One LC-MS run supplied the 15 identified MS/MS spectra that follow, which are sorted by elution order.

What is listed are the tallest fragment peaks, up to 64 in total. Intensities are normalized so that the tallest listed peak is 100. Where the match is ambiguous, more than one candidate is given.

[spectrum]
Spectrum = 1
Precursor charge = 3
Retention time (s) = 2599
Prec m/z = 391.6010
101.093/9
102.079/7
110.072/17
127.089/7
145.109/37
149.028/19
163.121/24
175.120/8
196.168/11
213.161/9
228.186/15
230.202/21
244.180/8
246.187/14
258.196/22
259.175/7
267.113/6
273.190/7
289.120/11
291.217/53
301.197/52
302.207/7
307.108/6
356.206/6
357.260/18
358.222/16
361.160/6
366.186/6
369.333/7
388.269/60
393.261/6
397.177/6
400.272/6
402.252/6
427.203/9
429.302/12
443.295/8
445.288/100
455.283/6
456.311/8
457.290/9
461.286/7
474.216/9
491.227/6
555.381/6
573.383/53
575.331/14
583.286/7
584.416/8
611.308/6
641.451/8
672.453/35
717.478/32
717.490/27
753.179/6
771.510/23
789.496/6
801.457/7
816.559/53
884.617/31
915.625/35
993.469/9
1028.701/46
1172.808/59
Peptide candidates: {"[iTRAQ4plex]-LVVK[iTRAQ4plex]GPK[iTRAQ4plex]": "secure"}
Molecular formula: C47[13C]9H101N12[15N]3O11
Calculated monoisotopic mass: 1171.8018 Da
Intensity explained: 42%
Protein's organism: Acidithiobacillus ferrooxidans
Neutral mass: 1171.781 Da
Peak assignments:
m/z 145.11: intact tag
m/z 230.20: a1
m/z 258.20: b1
m/z 291.22: y1
m/z 357.26: b2
m/z 388.27: y2
m/z 400.27: y5-NH3(2+)
m/z 445.29: y3
m/z 717.49: y4
m/z 816.56: y5
m/z 915.63: y6
m/z 1172.81: prec

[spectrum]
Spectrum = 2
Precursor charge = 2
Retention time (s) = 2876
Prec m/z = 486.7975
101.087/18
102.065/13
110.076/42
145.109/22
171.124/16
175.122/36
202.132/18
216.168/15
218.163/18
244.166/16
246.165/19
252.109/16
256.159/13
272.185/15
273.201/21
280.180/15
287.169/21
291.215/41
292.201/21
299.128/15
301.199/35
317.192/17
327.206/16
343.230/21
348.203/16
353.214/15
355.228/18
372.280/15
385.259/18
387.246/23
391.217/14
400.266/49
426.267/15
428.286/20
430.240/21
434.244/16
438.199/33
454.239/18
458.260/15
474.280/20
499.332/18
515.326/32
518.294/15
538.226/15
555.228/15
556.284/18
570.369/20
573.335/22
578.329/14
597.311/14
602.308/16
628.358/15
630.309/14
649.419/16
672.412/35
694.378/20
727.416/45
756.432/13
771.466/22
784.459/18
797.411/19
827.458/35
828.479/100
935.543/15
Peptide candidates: {"[iTRAQ4plex]-GVVVAVER": "secure"}
Molecular formula: C40[13C]3H77N12[15N]O12
Calculated monoisotopic mass: 971.5886 Da
Intensity explained: 24%
Protein's organism: Acidithiobacillus ferrooxidans
Neutral mass: 971.580 Da
Peak assignments:
m/z 145.11: intact tag
m/z 175.12: y1
m/z 202.13: b1
m/z 273.20: a2
m/z 287.17: y5(2+)
m/z 301.20: b2
m/z 372.28: a3
m/z 400.27: b3
m/z 499.33: b4
m/z 570.37: b5
m/z 573.34: y5
m/z 672.41: y6
m/z 771.47: y7

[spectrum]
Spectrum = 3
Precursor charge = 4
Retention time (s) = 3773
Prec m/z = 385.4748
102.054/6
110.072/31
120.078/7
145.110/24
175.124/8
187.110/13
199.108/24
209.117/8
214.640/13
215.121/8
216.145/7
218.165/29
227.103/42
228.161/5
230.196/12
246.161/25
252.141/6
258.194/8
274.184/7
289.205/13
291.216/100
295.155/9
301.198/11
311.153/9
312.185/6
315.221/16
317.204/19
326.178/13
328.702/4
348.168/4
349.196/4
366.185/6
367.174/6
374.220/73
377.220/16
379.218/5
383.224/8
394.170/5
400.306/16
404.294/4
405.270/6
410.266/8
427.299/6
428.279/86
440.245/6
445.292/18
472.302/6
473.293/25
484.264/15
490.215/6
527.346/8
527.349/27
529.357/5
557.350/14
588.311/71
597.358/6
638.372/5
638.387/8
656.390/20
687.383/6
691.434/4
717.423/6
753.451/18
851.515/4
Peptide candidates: {"[iTRAQ4plex]-TAGVDVVPEVHK[iTRAQ4plex]": "secure"}
Molecular formula: C63[13C]6H115N17[15N]2O20
Calculated monoisotopic mass: 1537.8708 Da
Intensity explained: 66%
Protein's organism: Acidithiobacillus ferrooxidans
Neutral mass: 1537.870 Da
Peak assignments:
m/z 102.05: imm E
m/z 110.07: imm H
m/z 145.11: intact tag
m/z 199.11: internal PE-CO
m/z 214.64: y2(2+)
m/z 218.17: a1
m/z 227.10: internal PE
m/z 246.16: b1
m/z 274.18: y1-NH3
m/z 289.21: a2
m/z 291.22: y1
m/z 328.70: y4(2+)
m/z 374.22: b3
m/z 377.22: y5(2+)
m/z 410.27: y2-H2O
m/z 428.28: y2
m/z 445.29: a4
m/z 473.29: b4
m/z 527.35: y3
m/z 588.31: b5
m/z 638.37: y4-H2O
m/z 656.39: y4
m/z 687.38: b6
m/z 753.45: y5

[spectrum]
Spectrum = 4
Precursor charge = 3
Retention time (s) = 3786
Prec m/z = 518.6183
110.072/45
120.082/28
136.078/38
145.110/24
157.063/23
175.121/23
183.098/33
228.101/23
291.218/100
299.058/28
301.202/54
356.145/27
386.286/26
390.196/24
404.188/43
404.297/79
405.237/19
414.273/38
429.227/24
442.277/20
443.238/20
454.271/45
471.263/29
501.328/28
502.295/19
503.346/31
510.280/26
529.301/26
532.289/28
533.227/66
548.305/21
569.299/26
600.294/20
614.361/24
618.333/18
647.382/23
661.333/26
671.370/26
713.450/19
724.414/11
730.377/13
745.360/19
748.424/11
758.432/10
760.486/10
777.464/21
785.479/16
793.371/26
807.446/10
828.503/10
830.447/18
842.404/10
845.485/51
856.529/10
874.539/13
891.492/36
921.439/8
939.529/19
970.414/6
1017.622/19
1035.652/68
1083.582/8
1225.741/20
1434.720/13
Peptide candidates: {"[Acetyl]-NAVLK[iTRAQ4plex]DSADYK[iTRAQ4plex]": "secure"}
Molecular formula: C63[13C]6H112N16[15N]2O22
Calculated monoisotopic mass: 1552.8341 Da
Intensity explained: 20%
Protein's organism: Acidithiobacillus ferrooxidans
Neutral mass: 1552.833 Da
Peak assignments:
m/z 136.08: imm Y
m/z 145.11: intact tag
m/z 157.06: b1
m/z 228.10: b2
m/z 291.22: y1
m/z 405.24: b6-H2O(2+)
m/z 454.27: y2
m/z 569.30: y3
m/z 614.36: y8(2+)
m/z 842.40: y6

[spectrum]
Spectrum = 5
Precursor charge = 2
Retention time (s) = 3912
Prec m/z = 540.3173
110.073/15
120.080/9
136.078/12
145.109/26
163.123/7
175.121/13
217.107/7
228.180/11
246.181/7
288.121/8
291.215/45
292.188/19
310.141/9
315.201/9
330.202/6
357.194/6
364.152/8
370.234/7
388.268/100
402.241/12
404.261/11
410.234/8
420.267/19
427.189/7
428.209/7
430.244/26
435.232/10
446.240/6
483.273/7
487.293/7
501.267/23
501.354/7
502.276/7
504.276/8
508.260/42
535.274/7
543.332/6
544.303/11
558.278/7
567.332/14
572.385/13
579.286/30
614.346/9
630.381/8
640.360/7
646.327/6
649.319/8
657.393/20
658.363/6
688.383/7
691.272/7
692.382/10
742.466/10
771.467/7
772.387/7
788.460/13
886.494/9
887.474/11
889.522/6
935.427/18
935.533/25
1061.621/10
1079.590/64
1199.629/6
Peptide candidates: {"[iTRAQ4plex]-FTDALPK[iTRAQ4plex]": "secure"}
Molecular formula: C45[13C]6H82N10[15N]2O13
Calculated monoisotopic mass: 1078.6266 Da
Intensity explained: 34%
Neutral mass: 1078.620 Da
Peak assignments:
m/z 120.08: imm F
m/z 145.11: intact tag
m/z 288.12: internal TDA
m/z 291.22: y1
m/z 388.27: y2
m/z 501.35: y3
m/z 508.26: b3
m/z 572.39: y4
m/z 579.29: b4
m/z 692.38: b5
m/z 788.46: y6

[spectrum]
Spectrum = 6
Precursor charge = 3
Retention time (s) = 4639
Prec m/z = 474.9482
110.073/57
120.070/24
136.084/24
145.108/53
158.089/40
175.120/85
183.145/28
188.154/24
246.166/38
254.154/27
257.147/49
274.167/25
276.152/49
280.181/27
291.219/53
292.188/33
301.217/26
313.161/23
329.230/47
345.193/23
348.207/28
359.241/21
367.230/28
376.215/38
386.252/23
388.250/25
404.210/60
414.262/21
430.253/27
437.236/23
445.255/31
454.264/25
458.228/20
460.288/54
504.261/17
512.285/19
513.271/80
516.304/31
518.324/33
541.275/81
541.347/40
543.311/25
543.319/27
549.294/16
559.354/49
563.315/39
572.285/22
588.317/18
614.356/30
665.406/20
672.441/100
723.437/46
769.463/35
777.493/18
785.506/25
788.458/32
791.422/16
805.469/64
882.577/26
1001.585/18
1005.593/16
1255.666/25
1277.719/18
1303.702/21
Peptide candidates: {"[iTRAQ4plex]-MQHPILVTAIR": "secure"}
Molecular formula: C61[13C]3H111N18[15N]O15S
Calculated monoisotopic mass: 1421.8299 Da
Intensity explained: 39%
Neutral mass: 1421.823 Da
Peak assignments:
m/z 110.07: imm H
m/z 145.11: intact tag
m/z 158.09: y1-NH3
m/z 175.12: y1
m/z 276.15: b1
m/z 280.18: y5(2+)
m/z 359.24: y3
m/z 376.22: a2
m/z 404.21: b2
m/z 460.29: y4
m/z 513.27: a3
m/z 541.28: b3
m/z 541.35: y5-H2O
m/z 559.35: y5
m/z 672.44: y6
m/z 882.58: y8

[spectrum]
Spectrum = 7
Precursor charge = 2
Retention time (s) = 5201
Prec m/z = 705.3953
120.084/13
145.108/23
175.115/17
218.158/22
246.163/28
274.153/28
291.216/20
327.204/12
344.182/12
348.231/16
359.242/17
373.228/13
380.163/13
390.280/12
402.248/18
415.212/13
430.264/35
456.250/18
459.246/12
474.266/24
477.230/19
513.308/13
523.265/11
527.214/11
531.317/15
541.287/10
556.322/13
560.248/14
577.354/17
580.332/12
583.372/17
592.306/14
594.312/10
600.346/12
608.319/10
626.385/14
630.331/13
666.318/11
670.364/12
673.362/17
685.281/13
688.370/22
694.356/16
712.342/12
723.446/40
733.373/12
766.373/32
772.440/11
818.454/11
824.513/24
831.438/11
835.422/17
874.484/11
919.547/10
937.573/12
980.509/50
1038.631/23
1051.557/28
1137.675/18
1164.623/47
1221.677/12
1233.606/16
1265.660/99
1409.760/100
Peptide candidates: {"[iTRAQ4plex]-TLATLTATGNFR": "probable"}
Molecular formula: C59[13C]3H104N17[15N]O19
Calculated monoisotopic mass: 1408.7796 Da
Intensity explained: 22%
Protein's organism: Acidithiobacillus ferrooxidans
Neutral mass: 1408.776 Da
Peak assignments:
m/z 145.11: intact tag
m/z 175.12: y1
m/z 218.16: a1
m/z 359.24: b2
m/z 513.31: b4-H2O
m/z 531.32: b4
m/z 626.39: b5-H2O
m/z 766.37: y7
m/z 980.51: y9
m/z 1051.56: y10
m/z 1164.62: y11

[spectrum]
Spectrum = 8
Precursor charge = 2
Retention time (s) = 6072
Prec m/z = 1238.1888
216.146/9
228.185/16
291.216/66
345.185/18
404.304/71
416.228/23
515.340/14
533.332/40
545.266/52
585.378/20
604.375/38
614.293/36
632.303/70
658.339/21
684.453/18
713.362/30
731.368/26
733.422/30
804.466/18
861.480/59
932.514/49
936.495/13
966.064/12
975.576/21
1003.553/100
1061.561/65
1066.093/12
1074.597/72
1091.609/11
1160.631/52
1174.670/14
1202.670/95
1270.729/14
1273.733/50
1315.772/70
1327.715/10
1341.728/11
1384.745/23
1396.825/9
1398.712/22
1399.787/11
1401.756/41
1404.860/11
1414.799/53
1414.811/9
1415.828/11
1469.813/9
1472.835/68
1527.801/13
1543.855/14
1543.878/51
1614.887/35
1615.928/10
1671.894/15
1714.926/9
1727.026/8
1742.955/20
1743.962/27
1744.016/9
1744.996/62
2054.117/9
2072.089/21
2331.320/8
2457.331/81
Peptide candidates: {"[iTRAQ4plex]-AEAESVK[iTRAQ4plex]AQLVEAGAEAEIK[iTRAQ4plex]": "secure"}
Molecular formula: C99[13C]9H183N26[15N]3O36
Calculated monoisotopic mass: 2474.3594 Da
Intensity explained: 79%
Protein's organism: Acidithiobacillus ferrooxidans
Neutral mass: 2474.363 Da
Peak assignments:
m/z 216.15: b1
m/z 291.22: y1
m/z 345.19: b2
m/z 404.30: y2
m/z 416.23: b3
m/z 515.34: y3-H2O
m/z 533.33: y3
m/z 545.27: b4
m/z 604.38: y4
m/z 614.29: b5-H2O
m/z 632.30: b5
m/z 713.36: b6-H2O
m/z 731.37: b6
m/z 733.42: y5
m/z 804.47: y6
m/z 861.48: y7
m/z 932.51: y8
m/z 936.50: b16(2+)
m/z 966.06: y16(2+)
m/z 975.58: a7
m/z 1003.55: b7
m/z 1061.56: y9
m/z 1066.09: y18(2+)
m/z 1074.60: b8
m/z 1160.63: y10
m/z 1174.67: a9
m/z 1202.67: b9
m/z 1273.73: y11
m/z 1315.77: b10
m/z 1384.75: y12-NH3
m/z 1396.83: b11-H2O
m/z 1401.76: y12
m/z 1414.81: b11
m/z 1472.84: y13
m/z 1543.86: b12
m/z 1614.89: b13
m/z 1671.89: b14
m/z 1727.03: y14-H2O
m/z 1742.96: b15
m/z 1743.96: b15 13C
m/z 1745.00: y14
m/z 2072.09: b18

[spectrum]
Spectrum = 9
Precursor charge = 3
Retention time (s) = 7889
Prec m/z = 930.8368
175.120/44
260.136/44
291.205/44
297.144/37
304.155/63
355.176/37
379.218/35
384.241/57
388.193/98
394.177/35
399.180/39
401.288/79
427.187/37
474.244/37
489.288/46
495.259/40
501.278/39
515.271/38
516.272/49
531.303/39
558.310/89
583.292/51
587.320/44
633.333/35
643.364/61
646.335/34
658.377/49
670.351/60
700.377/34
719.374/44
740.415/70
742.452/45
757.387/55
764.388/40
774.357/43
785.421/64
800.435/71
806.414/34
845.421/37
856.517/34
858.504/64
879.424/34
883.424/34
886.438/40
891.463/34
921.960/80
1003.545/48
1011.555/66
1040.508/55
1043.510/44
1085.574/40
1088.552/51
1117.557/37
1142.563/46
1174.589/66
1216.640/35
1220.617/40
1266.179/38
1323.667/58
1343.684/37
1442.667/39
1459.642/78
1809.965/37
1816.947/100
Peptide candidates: {"[iTRAQ4plex]-DAGLGLNPVAGSDNVRVPLPALSEER": "probable"}
Molecular formula: C117[13C]3H200N35[15N]O40
Calculated monoisotopic mass: 2789.4794 Da
Intensity explained: 21%
Protein's organism: Acidithiobacillus ferrooxidans
Neutral mass: 2789.489 Da
Peak assignments:
m/z 175.12: y1
m/z 260.14: b1
m/z 388.19: b3
m/z 501.28: b4
m/z 558.31: b5
m/z 633.33: y5
m/z 740.42: y13(2+)
m/z 785.42: b7
m/z 1003.55: y19(2+)
m/z 1011.56: y9
m/z 1266.18: y25(2+)
m/z 1809.97: y17

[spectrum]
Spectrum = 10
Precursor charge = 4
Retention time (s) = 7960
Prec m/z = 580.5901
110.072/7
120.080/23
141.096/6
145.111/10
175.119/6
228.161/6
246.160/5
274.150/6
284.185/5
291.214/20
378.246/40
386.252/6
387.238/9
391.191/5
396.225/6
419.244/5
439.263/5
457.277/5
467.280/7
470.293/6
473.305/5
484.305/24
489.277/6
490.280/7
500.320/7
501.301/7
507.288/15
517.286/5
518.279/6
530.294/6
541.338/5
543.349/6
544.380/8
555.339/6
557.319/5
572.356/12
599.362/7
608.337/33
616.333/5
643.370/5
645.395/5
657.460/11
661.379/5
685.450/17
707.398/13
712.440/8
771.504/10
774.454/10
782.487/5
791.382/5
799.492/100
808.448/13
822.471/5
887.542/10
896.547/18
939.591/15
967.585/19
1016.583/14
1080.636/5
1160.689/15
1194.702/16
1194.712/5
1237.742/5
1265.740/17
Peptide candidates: {"[iTRAQ4plex]-RISALNPALNAFVTVTESK[iTRAQ4plex]": "secure"}
Molecular formula: C98[13C]6H175N27[15N]2O30
Calculated monoisotopic mass: 2318.3202 Da
Intensity explained: 55%
Protein's organism: Acidithiobacillus ferrooxidans
Neutral mass: 2318.331 Da
Peak assignments:
m/z 120.08: imm F
m/z 291.21: y1
m/z 378.25: y2
m/z 396.23: internal ALNP
m/z 484.31: b3-NH3
m/z 489.28: y3-H2O
m/z 507.29: y3
m/z 555.34: b4-NH3
m/z 572.36: b4
m/z 608.34: y4
m/z 685.45: b5
m/z 707.40: y5
m/z 799.49: b6
m/z 808.45: y6
m/z 896.55: b7
m/z 967.59: b8
m/z 1194.71: b10
m/z 1237.74: a11
m/z 1265.74: b11

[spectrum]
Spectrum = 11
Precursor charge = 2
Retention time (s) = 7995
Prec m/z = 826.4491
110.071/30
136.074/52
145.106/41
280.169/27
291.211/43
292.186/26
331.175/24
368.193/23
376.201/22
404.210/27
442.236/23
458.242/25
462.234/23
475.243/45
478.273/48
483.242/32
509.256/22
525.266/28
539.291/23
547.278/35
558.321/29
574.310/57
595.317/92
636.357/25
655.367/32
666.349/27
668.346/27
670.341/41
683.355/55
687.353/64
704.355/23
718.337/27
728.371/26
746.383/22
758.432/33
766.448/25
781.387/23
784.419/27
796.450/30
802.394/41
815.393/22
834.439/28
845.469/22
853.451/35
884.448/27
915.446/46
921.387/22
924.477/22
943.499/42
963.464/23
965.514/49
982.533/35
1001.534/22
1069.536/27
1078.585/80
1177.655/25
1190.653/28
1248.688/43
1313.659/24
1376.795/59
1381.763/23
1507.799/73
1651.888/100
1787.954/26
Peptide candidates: {"[iTRAQ4plex]-MQAVLALADGSIYR": "secure"}
Molecular formula: C70[13C]3H122N19[15N]O21S
Calculated monoisotopic mass: 1650.8885 Da
Intensity explained: 26%
Protein's organism: Acidithiobacillus ferrooxidans
Neutral mass: 1650.884 Da
Peak assignments:
m/z 136.07: imm Y
m/z 404.21: b2
m/z 475.24: b3
m/z 574.31: b4
m/z 595.32: y5
m/z 758.43: b6
m/z 781.39: y7
m/z 1078.59: y10
m/z 1177.66: y11
m/z 1248.69: y12
m/z 1651.89: prec

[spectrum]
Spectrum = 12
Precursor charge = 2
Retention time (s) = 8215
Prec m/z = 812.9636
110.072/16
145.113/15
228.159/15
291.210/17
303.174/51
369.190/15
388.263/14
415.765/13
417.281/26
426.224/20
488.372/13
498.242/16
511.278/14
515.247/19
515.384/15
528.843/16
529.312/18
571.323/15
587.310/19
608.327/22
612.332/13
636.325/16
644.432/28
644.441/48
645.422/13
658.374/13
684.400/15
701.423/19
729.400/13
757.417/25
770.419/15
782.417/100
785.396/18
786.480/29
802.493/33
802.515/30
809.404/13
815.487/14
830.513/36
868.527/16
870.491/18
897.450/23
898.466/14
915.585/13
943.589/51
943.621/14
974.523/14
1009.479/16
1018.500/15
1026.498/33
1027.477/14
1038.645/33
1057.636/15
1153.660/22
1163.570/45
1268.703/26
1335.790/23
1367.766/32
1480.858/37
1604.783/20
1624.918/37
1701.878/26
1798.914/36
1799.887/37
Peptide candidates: {"[iTRAQ4plex]-LVDDGLLALPEAVR": "probable"}
Molecular formula: C70[13C]3H125N18[15N]O22
Calculated monoisotopic mass: 1623.9318 Da
Intensity explained: 15%
Protein's organism: Acidithiobacillus ferrooxidans
Neutral mass: 1623.913 Da
Peak assignments:
m/z 571.32: y5
m/z 587.31: b4
m/z 684.40: y6
m/z 757.42: b6
m/z 868.53: y8
m/z 870.49: b7
m/z 1038.65: y10
m/z 1153.66: y11
m/z 1268.70: y12
m/z 1367.77: y13

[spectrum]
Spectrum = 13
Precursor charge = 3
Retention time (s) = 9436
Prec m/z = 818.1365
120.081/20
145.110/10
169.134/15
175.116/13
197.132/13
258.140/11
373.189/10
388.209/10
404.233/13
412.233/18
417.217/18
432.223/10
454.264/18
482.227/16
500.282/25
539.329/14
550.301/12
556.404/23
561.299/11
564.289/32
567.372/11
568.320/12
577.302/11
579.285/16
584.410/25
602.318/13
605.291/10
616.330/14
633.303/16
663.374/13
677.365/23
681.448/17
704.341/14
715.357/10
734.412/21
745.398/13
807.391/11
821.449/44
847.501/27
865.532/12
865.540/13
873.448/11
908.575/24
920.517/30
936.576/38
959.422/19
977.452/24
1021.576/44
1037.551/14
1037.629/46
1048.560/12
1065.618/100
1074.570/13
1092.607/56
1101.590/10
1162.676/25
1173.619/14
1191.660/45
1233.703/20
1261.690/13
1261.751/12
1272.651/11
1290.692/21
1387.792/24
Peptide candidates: {"[iTRAQ4plex]-IRGLPPSAEPVVATVSALEFVR": "secure"}
Molecular formula: C109[13C]3H186N29[15N]O31
Calculated monoisotopic mass: 2451.3971 Da
Intensity explained: 54%
Protein's organism: Acidithiobacillus ferrooxidans
Neutral mass: 2451.388 Da
Peak assignments:
m/z 120.08: imm F
m/z 145.11: intact tag
m/z 175.12: y1
m/z 404.23: y3-NH3
m/z 482.23: internal PPSAE
m/z 550.30: y4
m/z 556.40: a4
m/z 567.37: b4-NH3
m/z 584.41: b4
m/z 663.37: y5
m/z 681.45: b5
m/z 734.41: y6
m/z 821.45: y7
m/z 865.54: b7
m/z 908.58: a8
m/z 920.52: y8
m/z 936.58: b8
m/z 1021.58: y9
m/z 1037.63: a9
m/z 1065.62: b9
m/z 1092.61: y10
m/z 1162.68: b10
m/z 1191.66: y11
m/z 1261.75: b11
m/z 1387.79: y13

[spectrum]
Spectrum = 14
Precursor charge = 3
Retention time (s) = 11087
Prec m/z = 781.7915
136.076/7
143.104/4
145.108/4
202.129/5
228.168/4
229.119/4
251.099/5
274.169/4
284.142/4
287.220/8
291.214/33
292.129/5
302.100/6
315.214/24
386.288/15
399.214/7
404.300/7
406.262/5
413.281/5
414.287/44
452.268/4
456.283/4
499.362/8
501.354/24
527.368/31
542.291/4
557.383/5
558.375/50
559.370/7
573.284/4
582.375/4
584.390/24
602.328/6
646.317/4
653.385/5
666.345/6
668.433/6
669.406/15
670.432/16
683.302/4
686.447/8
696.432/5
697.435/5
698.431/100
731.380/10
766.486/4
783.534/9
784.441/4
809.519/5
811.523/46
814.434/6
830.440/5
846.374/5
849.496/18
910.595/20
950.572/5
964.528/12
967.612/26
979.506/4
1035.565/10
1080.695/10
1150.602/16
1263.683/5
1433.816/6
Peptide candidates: {"[iTRAQ4plex]-GLVLGNLVGLIDADYQGPLK[iTRAQ4plex]": "secure"}
Molecular formula: C102[13C]6H179N25[15N]2O30
Calculated monoisotopic mass: 2342.3453 Da
Intensity explained: 74%
Protein's organism: Acidithiobacillus ferrooxidans
Neutral mass: 2342.353 Da
Peak assignments:
m/z 136.08: imm Y
m/z 145.11: intact tag
m/z 202.13: b1
m/z 229.12: internal ID
m/z 287.22: a2
m/z 291.21: y1
m/z 292.13: internal YQ
m/z 302.10: internal DAD
m/z 315.21: b2
m/z 386.29: a3
m/z 404.30: y2
m/z 414.29: b3
m/z 501.35: y3
m/z 527.37: b4
m/z 558.38: y4
m/z 584.39: b5
m/z 669.41: y5-NH3
m/z 698.43: b6
m/z 811.52: b7
m/z 849.50: y6
m/z 910.60: b8
m/z 950.57: b9-NH3
m/z 964.53: y7
m/z 967.61: b9
m/z 1035.57: y8
m/z 1080.70: b10
m/z 1150.60: y9
m/z 1263.68: y10

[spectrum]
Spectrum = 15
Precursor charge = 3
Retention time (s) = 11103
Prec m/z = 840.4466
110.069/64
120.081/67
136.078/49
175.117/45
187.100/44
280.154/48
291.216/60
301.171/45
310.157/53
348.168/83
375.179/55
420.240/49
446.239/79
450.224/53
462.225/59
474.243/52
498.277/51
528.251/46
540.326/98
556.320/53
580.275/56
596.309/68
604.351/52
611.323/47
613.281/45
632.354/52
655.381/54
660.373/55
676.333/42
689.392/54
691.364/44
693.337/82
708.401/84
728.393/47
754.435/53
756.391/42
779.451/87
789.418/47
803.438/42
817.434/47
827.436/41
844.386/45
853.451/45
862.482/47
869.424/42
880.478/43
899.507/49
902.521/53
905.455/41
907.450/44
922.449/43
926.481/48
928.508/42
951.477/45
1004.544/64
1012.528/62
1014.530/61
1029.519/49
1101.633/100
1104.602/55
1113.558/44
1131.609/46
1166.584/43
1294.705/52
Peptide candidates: {"[iTRAQ4plex]-AIPNPAAM[Oxidation]EAVYQTLLMADALR": "probable"}
Molecular formula: C108[13C]3H183N28[15N]O33S2
Calculated monoisotopic mass: 2518.3046 Da
Intensity explained: 20%
Protein's organism: Acidithiobacillus ferrooxidans
Neutral mass: 2518.318 Da
Peak assignments:
m/z 136.08: imm Y
m/z 175.12: y1
m/z 540.33: b4
m/z 676.33: y6
m/z 708.40: b6
m/z 779.45: b7
m/z 789.42: y7
m/z 862.48: b8-CH4SO
m/z 902.52: y8
m/z 926.48: b8
m/z 1131.61: y10
m/z 1294.71: y11

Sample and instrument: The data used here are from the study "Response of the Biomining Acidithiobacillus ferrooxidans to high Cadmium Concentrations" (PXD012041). The sample was taken from Acidithiobacillus ferrooxidans ATCC 53993. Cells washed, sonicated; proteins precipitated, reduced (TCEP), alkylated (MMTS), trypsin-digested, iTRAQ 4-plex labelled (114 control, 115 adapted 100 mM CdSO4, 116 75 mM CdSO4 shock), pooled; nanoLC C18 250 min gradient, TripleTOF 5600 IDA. Conditions of this sample: strain: ATCC 53993; material: cells; itraq mix: control (114), adapted to 100 mM CdSO4 (115), 60 min shock in 75 mM CdSO4 (116). Protease: trypsin. What were the spectra measured on? TripleTOF 5600.